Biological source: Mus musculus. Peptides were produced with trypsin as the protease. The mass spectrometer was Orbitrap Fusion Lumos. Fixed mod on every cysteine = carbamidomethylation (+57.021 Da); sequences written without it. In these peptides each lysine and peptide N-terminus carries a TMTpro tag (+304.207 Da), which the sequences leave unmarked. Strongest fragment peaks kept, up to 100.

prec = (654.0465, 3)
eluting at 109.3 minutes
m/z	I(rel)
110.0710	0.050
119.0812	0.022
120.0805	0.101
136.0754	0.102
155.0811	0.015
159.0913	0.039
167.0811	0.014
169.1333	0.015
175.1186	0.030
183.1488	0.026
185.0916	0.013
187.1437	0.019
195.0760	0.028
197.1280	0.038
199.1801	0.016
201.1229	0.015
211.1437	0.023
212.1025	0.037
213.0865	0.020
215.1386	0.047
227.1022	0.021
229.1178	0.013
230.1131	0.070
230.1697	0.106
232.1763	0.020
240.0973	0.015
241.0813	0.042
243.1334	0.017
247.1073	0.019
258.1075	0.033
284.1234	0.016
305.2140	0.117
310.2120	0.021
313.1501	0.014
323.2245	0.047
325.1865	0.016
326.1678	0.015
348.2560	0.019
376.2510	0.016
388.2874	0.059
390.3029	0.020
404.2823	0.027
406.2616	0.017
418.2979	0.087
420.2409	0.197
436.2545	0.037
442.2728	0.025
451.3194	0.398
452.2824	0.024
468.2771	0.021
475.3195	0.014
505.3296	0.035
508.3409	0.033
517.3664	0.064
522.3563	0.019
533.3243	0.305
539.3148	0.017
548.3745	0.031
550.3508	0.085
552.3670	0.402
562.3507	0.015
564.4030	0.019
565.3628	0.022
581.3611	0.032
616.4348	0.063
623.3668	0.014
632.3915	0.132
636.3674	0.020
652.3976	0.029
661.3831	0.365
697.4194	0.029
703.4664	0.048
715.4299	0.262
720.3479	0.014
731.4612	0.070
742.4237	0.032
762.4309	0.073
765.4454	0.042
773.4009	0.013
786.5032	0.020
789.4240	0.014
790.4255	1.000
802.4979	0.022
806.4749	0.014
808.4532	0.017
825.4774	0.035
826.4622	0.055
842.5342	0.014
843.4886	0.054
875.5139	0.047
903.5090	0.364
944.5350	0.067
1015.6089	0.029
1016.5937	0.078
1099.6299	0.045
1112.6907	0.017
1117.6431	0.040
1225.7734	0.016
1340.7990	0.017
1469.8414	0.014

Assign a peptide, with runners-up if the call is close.
DIQELLTQYTK - 0.99

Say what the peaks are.
136.08 immonium Y, 187.14 int(LT-CO), 197.13 int(LT-H2O), 212.10 int(TQ-H2O), 215.14 int(LT), 230.11 int(TQ), 240.10 int(QE-H2O), 243.13 int(EL), 258.11 int(QE), 305.21 whole tag, 420.24 b1, 451.32 y1, 505.33 a2, 533.32 b2, 552.37 y2, 661.38 b3, 697.42 y3-H2O, 715.43 y3, 762.43 y10-NH3²⁺, 773.40 b4-NH3, 790.43 b4, 825.48 y4-H2O, 826.46 y4-NH3, 843.49 y4, 875.51 a5, 903.51 b5, 944.54 y5, 1016.59 b6, 1099.63 b7-H2O, 1117.64 b7

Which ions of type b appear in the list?
b1, b2, b3, b4, b5, b6 and b7.